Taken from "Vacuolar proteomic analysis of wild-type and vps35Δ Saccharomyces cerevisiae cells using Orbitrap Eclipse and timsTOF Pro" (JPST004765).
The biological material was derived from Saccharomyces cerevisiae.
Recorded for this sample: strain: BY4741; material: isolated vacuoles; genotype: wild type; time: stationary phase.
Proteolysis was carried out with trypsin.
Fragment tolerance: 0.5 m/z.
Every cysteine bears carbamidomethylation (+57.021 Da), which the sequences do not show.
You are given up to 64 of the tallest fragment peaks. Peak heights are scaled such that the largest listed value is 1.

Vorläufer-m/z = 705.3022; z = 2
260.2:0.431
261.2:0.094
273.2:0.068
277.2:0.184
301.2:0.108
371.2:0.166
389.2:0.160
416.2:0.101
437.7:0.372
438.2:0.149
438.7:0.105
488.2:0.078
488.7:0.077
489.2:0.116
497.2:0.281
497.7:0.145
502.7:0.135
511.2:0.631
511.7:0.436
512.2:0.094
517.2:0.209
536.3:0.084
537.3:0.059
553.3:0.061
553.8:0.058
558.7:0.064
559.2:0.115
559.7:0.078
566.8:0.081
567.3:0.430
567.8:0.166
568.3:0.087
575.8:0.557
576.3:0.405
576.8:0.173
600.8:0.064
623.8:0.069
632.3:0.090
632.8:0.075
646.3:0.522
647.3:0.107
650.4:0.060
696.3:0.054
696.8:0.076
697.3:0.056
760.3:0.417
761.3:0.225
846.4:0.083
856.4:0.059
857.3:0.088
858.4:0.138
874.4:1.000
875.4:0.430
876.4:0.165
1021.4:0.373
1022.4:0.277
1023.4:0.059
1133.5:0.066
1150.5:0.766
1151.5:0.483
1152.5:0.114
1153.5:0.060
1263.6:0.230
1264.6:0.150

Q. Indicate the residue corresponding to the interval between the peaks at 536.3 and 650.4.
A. Delta = 114.1; match: asparagine (N) (residue mass 114.0).

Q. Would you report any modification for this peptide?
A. No, none to report.

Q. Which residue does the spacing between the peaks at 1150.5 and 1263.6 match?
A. Peak-to-peak difference 113.1; matches leucine or isoleucine (L/I), residue mass 113.1.

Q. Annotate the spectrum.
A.
| m/z | ion |
|---|---|
| 260.2 | y2 +IQ |
| 389.2 | y3 +E |
| 536.3 | y4 +F |
| 650.4 | y5 +N |
| 301.2 | b2 +HY |
| 416.2 | b3 +D |
| 517.2 | b4 +T |
| 646.3 | b5 +E |
| 760.3 | b6 +N |
| 874.4 | b7 +N |
| 437.7 | b7++ |
| 1021.4 | b8 +F |
| 511.2 | b8++ |
| 1150.5 | b9 +E |
| 575.8 | b9++ |
| 1263.6 | b10 +I |
| 371.2 | y3-H2O |
| 856.4 | b7-H2O |
| 857.3 | b7-NH3 |
| 1133.5 | b9-NH3 |
| 273.2 | a2 |
| 489.2 | a4 |
| 846.4 | a7 |
| 632.3 | y5-H2O or b10++ |
| 696.3 | parent-H2O++ |
| 647.3 | b5 13C |
| 761.3 | b6 13C |
| 875.4 | b7 13C |
| 1022.4 | b8 13C |
| 1151.5 | b9 13C |
| 1264.6 | b10 13C |

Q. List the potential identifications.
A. {"HYDTENNFEIQ": "99%"}